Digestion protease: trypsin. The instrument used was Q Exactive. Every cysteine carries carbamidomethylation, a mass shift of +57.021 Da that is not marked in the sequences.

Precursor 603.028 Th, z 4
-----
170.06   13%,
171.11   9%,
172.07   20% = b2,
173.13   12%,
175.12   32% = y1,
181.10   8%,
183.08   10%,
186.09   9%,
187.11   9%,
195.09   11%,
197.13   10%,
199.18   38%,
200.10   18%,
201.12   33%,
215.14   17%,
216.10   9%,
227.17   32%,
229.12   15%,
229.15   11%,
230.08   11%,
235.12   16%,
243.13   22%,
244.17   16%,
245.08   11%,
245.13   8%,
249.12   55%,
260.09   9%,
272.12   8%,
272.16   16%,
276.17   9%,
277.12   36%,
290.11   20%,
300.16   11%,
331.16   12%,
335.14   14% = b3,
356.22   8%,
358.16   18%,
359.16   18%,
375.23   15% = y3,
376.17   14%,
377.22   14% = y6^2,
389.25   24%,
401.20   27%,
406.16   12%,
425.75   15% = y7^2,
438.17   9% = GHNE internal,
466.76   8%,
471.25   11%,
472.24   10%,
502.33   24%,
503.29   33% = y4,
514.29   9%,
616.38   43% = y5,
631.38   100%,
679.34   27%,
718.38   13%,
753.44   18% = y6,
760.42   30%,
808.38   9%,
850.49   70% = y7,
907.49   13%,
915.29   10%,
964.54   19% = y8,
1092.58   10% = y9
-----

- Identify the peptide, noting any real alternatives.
  GNYCGHNEWQAQNPHIQSIR - confident, 99%

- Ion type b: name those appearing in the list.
  b2 and b3.

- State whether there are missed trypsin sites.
  The peptide contains none.

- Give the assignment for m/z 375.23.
  The m/z 375.23 peak is y3, meaning the last 3 residues (SIR), charge 1+.

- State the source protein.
  Gamma-crystallin N-B (crygnb, Q6DGY7), residues 158 to 177.